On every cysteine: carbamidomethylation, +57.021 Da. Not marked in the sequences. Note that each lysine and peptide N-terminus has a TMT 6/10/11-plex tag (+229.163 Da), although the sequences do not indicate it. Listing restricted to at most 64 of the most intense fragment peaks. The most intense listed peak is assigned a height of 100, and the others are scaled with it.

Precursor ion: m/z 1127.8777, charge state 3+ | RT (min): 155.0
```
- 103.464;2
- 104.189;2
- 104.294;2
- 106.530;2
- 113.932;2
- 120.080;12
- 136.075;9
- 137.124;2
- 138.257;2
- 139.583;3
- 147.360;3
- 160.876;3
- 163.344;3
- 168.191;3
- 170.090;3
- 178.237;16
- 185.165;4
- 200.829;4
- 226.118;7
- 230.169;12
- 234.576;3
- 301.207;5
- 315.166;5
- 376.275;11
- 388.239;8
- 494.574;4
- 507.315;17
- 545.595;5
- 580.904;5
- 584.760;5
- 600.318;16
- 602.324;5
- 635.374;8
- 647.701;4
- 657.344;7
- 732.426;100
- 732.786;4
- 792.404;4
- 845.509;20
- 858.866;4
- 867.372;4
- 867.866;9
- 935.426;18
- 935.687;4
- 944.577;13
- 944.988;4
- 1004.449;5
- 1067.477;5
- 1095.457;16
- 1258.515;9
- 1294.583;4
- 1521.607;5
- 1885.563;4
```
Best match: ASPDGYDCYFDNVGGEFSNIVIPQMK
Confidence in the match: high
Modifications: only the fixed ones; Chemical formula: C145[13C]8H227N33[15N]2O47S2; Precursor error: +0.4 ppm; Protein: Prostaglandin reductase 1 (PTGR1, A0ABI7WG65); Protein's organism: Felis catus; Measured neutral mass: 3380.611 Da
Assigned peaks: y4 = 732.426, y5 = 845.509, b7 = 935.426, y2 = 507.315, b8 = 1095.457, b4 = 600.318, y6 = 944.577, whole tag = 230.169, Imm-F = 120.080, y1 = 376.275, Imm-Y = 136.075, b9 = 1258.515, y3 = 635.374, b2 = 388.239, internal PQ = 226.118, b5 = 657.344, internal SNI = 315.166, b1 = 301.207

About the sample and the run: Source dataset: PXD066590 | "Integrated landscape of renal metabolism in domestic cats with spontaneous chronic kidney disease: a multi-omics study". organism=Felis catus. Experimental condition: material: kidney cortex. Protein digestion was performed with trypsin. Mass spectrometer used: Orbitrap Fusion Lumos.